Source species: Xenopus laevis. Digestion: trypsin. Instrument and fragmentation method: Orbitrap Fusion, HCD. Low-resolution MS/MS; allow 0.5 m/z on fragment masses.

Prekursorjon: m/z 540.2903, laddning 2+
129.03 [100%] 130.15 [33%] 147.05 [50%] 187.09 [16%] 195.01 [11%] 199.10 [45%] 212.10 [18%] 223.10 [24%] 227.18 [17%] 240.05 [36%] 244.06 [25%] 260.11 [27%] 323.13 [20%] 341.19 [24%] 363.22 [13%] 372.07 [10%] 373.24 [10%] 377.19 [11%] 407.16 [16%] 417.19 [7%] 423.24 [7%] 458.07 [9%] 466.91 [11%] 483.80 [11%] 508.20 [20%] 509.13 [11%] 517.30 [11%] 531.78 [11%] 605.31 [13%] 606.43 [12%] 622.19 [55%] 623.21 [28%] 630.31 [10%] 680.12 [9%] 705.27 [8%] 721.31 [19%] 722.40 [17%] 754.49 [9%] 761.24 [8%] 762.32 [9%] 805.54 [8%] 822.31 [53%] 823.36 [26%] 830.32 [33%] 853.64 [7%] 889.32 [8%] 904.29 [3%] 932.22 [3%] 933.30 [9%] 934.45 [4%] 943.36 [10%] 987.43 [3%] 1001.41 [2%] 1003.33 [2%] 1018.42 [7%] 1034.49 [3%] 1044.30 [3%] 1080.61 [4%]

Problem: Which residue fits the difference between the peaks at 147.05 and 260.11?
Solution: Gap: 113.06 | Match: leucine or isoleucine (L/I) | Residue mass: 113.08

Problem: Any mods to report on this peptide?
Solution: No, nothing to report.

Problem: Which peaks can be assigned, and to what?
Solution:
129.03  y(1)-H2O
147.05  y(1)
240.05  b(2)-H2O
260.11  y(2)
341.19  b(3)-H2O
407.16  y(3)
458.07  b(4)
508.20  y(4)
622.19  y(5)
623.21  y(5) iso1
721.31  y(6)
822.31  y(7)
823.36  y(7) iso1
933.30  b(8)
934.45  b(8) iso1

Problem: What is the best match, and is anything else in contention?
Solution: EQTVNTFLK, secure, 99%

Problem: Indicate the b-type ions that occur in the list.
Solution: b4 and b8.

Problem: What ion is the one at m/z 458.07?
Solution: The peak at m/z 458.07 is b(4): the first 4 residues (EQTV), charge 1+.

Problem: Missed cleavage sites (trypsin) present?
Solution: It has none.

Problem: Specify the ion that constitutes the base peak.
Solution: m/z 129.03 = y(1)-H2O; the last residue (K), charge 1+ after loss of water.